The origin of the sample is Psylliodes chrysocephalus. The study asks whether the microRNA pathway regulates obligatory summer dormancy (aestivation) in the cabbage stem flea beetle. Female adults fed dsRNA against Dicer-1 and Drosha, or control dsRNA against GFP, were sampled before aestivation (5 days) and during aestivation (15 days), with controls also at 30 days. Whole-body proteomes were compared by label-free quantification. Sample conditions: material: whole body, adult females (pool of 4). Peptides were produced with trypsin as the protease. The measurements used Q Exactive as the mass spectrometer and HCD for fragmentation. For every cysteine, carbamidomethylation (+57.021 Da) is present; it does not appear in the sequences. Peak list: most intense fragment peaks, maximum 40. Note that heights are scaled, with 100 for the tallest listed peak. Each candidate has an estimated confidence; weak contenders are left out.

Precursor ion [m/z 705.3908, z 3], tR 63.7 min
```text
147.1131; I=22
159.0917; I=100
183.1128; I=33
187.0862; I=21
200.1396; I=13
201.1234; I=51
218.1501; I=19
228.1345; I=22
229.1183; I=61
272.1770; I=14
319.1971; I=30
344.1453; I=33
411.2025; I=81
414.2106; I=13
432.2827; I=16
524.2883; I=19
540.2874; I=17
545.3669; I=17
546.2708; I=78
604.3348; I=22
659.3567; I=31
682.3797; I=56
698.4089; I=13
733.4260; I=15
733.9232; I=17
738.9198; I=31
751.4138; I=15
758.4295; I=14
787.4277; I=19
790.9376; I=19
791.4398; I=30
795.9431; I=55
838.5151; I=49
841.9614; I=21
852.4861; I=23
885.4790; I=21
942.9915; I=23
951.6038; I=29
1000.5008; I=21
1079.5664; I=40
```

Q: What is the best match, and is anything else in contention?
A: [-17.0265]-QIWLNLGVKPSHVLPGNMK, probability 99%

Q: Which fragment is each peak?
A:
159.0917 → immonium W
411.2025 → b3
546.2708 → y5
682.3797 → y13^2
795.9431 → y15^2
1079.5664 → y10
738.9198 → y14^2
659.3567 → y6
852.4861 → y16^2
147.1131 → y1
604.3348 → y11^2
228.1345 → int LN
524.2883 → b4
787.4277 → y15-NH3^2
540.2874 → y10^2
751.4138 → b6
758.4295 → y7
414.2106 → int WLN
200.1396 → int LN-CO

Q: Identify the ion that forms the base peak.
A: That peak, m/z 159.0917, is immonium W: the immonium ion of tryptophan.